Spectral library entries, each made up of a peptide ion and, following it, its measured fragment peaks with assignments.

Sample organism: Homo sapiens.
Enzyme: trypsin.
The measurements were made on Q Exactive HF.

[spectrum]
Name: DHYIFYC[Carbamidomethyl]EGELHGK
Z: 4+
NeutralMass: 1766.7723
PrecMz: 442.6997
110.072 (rel. 22) immonium H
115.087 (rel. 3)
119.049 (rel. 7)
120.081 (rel. 63) immonium F
129.102 (rel. 14) y1-H2O
130.086 (rel. 6) y1-NH3
133.043 (rel. 12) immonium C(cam)
136.076 (rel. 100) immonium Y
143.118 (rel. 9)
147.113 (rel. 7) y1
171.113 (rel. 5)
175.118 (rel. 5)
181.097 (rel. 14)
195.088 (rel. 6) int HG
199.054 (rel. 5)
204.134 (rel. 16) y2
217.118 (rel. 5)
226.119 (rel. 3)
237.124 (rel. 11)
251.150 (rel. 4) int LH
253.093 (rel. 32) b2
262.086 (rel. 8) int C[Carbamidomethyl]E-CO
283.143 (rel. 3)
290.080 (rel. 6) int C[Carbamidomethyl]E
303.474 (rel. 3)
320.675 (rel. 3) y6²⁺
341.193 (rel. 15) y3
376.189 (rel. 7) y7-H2O²⁺
398.147 (rel. 4) b3-H2O
416.156 (rel. 55) b3
437.214 (rel. 6) int GELH
454.276 (rel. 8) y4
529.241 (rel. 27) b4
561.313 (rel. 5)
619.367 (rel. 3)
640.340 (rel. 11) y6
676.306 (rel. 11) b5
714.423 (rel. 7)
721.344 (rel. 5)
769.385 (rel. 5) y7
Certainty: 0.99

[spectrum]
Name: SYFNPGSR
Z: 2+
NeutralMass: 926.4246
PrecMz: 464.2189
110.072 (rel. 4)
120.081 (rel. 33) immonium F
129.102 (rel. 5)
136.076 (rel. 26) immonium Y
147.113 (rel. 2)
155.081 (rel. 2) int PG
158.092 (rel. 2) y1-NH3
160.076 (rel. 4)
175.119 (rel. 9) y1
178.086 (rel. 11)
197.129 (rel. 2)
208.616 (rel. 5) y4²⁺
217.097 (rel. 5)
223.108 (rel. 100) a2
226.119 (rel. 2)
234.124 (rel. 2) int FN-CO
242.113 (rel. 3) int PGS
245.092 (rel. 3)
248.611 (rel. 4)
251.103 (rel. 17) b2
259.140 (rel. 2)
262.118 (rel. 6) int FN
283.144 (rel. 4)
302.146 (rel. 2) y3-NH3
319.173 (rel. 4) y3
340.140 (rel. 2)
356.192 (rel. 4)
381.189 (rel. 2)
398.172 (rel. 2) b3
398.214 (rel. 2) y4-H2O
399.199 (rel. 16) y4-NH3
416.225 (rel. 54) y4
416.258 (rel. 2)
446.182 (rel. 10)
512.258 (rel. 3) y5-H2O
513.240 (rel. 4) y5-NH3
530.268 (rel. 26) y5
541.236 (rel. 2)
544.321 (rel. 3)
677.336 (rel. 61) y6
Certainty: 0.99

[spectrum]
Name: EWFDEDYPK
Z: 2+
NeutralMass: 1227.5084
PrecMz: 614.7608
120.081 (rel. 100) immonium F
126.055 (rel. 4)
129.102 (rel. 14) y1-H2O
130.065 (rel. 23)
130.086 (rel. 6) y1-NH3
132.081 (rel. 17)
136.076 (rel. 8) immonium Y
139.050 (rel. 6)
147.113 (rel. 14) y1
153.066 (rel. 4)
157.061 (rel. 29)
159.092 (rel. 10) immonium W
170.060 (rel. 4)
187.087 (rel. 17)
217.097 (rel. 4)
225.102 (rel. 4)
226.155 (rel. 17) y2-H2O
235.107 (rel. 7) int FD-CO
244.165 (rel. 90) y2
245.077 (rel. 10) int DE
263.103 (rel. 16) int FD
263.139 (rel. 5)
270.124 (rel. 46)
280.108 (rel. 15)
288.134 (rel. 27) a2
298.118 (rel. 20) b2-H2O
298.176 (rel. 8)
316.129 (rel. 5) b2
360.103 (rel. 18) int DED
392.144 (rel. 4) int FDE
397.244 (rel. 4)
407.229 (rel. 23) y3
507.172 (rel. 11) int FDED
522.256 (rel. 12) y4
633.287 (rel. 9) y5-H2O
642.240 (rel. 5)
651.298 (rel. 18) y5
748.314 (rel. 4) y6-H2O
766.325 (rel. 41) y6
913.393 (rel. 29) y7
Certainty: 0.99

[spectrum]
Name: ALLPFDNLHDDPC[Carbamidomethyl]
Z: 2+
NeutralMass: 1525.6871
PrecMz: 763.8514
110.072 (rel. 5) immonium H
116.071 (rel. 11)
120.081 (rel. 15) immonium F
129.102 (rel. 4)
136.076 (rel. 14)
157.134 (rel. 72) a2
159.092 (rel. 10)
179.049 (rel. 27) y1
183.150 (rel. 5) int LP-CO
185.129 (rel. 100) b2
187.145 (rel. 4)
211.145 (rel. 4) int LP
217.134 (rel. 25) int PF-CO
245.129 (rel. 5) int PF
276.102 (rel. 99) y2
360.156 (rel. 11) int PFD
368.121 (rel. 20) int HDD
391.129 (rel. 9) y3
474.199 (rel. 10) int PFDN
477.702 (rel. 10)
480.223 (rel. 7) int DNLH
481.205 (rel. 8) int LHDD
559.287 (rel. 10)
587.282 (rel. 16) int PFDNL
595.250 (rel. 16)
615.248 (rel. 12) y10²⁺
643.216 (rel. 28) y5
696.346 (rel. 13)
710.274 (rel. 19)
724.343 (rel. 20) int PFDNLH
827.498 (rel. 4)
839.372 (rel. 23)
857.343 (rel. 18)
870.338 (rel. 9) y7
936.385 (rel. 10)
937.373 (rel. 9)
954.396 (rel. 77)
985.367 (rel. 18) y8
1132.439 (rel. 14) y9
1229.491 (rel. 34) y10
Certainty: 0.99